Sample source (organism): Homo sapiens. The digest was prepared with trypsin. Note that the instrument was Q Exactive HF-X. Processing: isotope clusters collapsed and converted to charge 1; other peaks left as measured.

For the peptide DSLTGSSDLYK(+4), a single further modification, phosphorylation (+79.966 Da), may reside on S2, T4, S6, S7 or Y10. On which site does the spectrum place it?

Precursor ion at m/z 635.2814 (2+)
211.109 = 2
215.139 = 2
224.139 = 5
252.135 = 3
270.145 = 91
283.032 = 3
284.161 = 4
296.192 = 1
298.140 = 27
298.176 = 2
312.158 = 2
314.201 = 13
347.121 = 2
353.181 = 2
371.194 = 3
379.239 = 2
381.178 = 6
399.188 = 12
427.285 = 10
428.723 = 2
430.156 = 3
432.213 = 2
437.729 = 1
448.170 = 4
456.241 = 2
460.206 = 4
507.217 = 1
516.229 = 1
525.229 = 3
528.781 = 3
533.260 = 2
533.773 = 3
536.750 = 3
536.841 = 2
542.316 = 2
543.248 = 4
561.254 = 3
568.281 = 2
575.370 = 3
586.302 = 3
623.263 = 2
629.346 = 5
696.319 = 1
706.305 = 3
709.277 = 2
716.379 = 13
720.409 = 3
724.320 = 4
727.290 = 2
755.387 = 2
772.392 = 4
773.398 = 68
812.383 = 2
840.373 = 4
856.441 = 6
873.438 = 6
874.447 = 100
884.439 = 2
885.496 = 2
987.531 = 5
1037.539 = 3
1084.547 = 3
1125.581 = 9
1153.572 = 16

The answer is S2, corresponding to DS(ph)LTGSSDLYK(+4). Looking at b2 at 283.032, y8 at 874.447 and y9 at 987.531, the match is with S2, not with T4. Take y6 at 716.379, y7 at 773.398 and y8 at 874.447: this evidence fits S2 and not S6. Compatible with y6 at 716.379, y7 at 773.398 and y8 at 874.447: S2. Not compatible: S7.

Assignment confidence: firm, 99%
Marked peaks: 215.139 (internal-LT), 283.032 (b2), 296.192 (y2-H2O), 298.140 (b3-H3PO4), 314.201 (y2), 347.121 (internal-GSSD), 399.188 (b4-H3PO4), 427.285 (y3), 428.723 (y8-H2O++), 437.729 (y8++), 528.781 (y10-H3PO4++), 542.316 (y4), 543.248 (b6-H3PO4), 629.346 (y5), 716.379 (y6), 755.387 (y7-H2O), 773.398 (y7), 856.441 (y8-H2O), 874.447 (y8), 987.531 (y9)